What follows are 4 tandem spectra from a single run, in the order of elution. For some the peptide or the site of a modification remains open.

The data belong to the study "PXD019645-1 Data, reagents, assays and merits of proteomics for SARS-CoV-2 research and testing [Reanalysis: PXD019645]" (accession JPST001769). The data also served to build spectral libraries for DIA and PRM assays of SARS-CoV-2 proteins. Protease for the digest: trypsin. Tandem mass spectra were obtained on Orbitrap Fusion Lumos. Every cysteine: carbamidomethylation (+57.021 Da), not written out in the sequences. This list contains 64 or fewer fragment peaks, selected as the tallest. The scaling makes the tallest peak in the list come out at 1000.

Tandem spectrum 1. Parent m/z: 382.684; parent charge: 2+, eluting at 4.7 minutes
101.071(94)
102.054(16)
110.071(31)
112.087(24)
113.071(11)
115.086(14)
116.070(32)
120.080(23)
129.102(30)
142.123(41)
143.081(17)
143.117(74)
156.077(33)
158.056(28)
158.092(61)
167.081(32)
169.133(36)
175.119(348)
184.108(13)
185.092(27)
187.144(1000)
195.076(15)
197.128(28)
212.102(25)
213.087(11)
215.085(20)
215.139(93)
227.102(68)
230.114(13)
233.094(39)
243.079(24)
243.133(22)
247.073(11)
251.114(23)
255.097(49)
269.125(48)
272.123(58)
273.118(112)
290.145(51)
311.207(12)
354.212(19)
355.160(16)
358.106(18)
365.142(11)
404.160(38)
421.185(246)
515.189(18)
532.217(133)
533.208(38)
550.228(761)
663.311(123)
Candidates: unassigned

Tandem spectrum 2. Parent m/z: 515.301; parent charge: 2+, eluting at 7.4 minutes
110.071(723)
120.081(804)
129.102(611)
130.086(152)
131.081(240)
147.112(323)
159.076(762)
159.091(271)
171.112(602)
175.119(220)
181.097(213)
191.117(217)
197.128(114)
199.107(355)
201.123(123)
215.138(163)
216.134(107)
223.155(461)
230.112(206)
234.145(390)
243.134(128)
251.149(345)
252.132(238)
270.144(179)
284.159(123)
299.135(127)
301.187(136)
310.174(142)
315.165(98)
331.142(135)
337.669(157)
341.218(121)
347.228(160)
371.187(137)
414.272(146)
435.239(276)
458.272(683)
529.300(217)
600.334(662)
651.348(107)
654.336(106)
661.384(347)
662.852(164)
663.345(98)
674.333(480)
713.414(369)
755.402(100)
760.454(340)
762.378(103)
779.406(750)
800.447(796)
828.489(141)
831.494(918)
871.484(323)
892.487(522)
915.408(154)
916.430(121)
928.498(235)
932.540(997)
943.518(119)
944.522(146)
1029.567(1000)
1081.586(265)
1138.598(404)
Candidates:
* PTAVNSLISK (probable)
Mods: none
Fragment ions: {"147.112": "y1", "234.145": "y2", "347.228": "y3", "661.384": "y6", "760.454": "y7", "831.494": "y8", "932.540": "y9", "199.107": "b2", "270.144": "b3", "129.102": "y1-H2O", "130.086": "y1-NH3", "216.134": "y2-H2O", "181.097": "b2-H2O", "252.132": "b3-H2O", "171.112": "a2", "315.165": "internal-NSL"}

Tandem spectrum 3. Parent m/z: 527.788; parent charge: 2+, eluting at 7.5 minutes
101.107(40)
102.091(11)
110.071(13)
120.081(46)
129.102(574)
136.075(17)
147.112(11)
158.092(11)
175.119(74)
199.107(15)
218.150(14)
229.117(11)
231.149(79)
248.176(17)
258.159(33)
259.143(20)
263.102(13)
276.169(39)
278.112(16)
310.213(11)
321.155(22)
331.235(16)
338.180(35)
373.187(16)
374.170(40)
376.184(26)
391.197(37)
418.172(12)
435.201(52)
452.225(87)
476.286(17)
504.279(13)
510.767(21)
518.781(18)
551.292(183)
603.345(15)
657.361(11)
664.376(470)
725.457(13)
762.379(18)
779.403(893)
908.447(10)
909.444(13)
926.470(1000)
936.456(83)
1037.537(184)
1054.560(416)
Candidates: no reliable match

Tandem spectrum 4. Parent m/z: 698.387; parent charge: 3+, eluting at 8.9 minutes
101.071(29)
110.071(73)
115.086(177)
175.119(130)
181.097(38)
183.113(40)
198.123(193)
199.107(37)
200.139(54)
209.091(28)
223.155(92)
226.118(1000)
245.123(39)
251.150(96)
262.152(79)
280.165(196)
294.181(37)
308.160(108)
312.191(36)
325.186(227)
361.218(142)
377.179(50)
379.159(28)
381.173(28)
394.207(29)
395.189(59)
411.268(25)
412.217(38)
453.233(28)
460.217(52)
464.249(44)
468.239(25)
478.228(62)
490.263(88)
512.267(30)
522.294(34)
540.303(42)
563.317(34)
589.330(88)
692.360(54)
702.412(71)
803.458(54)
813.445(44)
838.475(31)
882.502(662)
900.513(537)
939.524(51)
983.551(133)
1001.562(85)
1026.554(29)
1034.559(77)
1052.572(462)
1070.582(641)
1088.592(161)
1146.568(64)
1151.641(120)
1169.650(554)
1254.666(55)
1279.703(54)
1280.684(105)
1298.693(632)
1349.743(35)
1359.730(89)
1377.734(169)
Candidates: no confident match